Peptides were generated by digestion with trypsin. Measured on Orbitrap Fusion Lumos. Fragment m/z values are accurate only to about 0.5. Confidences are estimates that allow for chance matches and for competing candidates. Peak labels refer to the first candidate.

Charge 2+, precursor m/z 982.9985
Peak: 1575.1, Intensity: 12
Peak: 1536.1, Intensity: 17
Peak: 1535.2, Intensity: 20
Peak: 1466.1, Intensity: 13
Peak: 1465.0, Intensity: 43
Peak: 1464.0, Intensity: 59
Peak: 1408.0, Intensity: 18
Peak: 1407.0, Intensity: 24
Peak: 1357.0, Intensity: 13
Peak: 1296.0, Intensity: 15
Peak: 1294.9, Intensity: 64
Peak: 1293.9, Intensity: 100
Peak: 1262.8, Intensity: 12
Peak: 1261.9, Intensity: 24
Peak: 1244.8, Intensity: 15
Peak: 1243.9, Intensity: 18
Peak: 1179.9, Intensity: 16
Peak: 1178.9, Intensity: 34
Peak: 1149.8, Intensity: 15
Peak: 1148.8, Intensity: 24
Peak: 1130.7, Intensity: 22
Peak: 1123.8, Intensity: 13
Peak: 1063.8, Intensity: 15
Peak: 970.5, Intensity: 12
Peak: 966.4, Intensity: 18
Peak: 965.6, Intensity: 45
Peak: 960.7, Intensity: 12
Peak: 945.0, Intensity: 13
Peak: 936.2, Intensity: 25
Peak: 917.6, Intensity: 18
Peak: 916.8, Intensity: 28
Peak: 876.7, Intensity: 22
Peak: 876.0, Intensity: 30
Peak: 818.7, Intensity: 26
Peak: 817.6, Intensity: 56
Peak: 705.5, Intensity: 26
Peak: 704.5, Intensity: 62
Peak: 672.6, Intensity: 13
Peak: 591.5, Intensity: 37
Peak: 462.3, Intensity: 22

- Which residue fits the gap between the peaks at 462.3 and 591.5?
  The spacing of 129.2 matches glutamate (E), whose residue mass is 129.0.

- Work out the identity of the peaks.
  462.3	y(4)
591.5	y(5)
704.5	y(6)
817.6	y(7)
916.8	y(8)
1063.8	y(9)
1178.9	y(10)
1293.9	y(11)
1407.0	y(12)
1464.0	y(13)
1535.2	y(14)
672.6	b(7)
1148.8	b(11)
1261.9	b(12)
1575.1	b(15)
1130.7	b(11)-H2O
1243.9	b(12)-H2O
1357.0	b(13)-H2O
705.5	y(6) M+1
818.7	y(7) M+1
917.6	y(8) M+1
1149.8	b(11) M+1
1179.9	y(10) M+1
1244.8	b(12)-H2O M+1
1262.8	b(12) M+1
1294.9	y(11) M+1
1408.0	y(12) M+1
1465.0	y(13) M+1
1536.1	y(14) M+1

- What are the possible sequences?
  1. TLSEAGIDDFVILEATDR: near certain

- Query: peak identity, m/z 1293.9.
  The ion y(11) accounts for m/z 1293.9: the last 11 residues (DDFVILEATDR), charge 1+.

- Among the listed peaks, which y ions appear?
  y4, y5, y6, y7, y8, y9, y10, y11, y12, y13 and y14.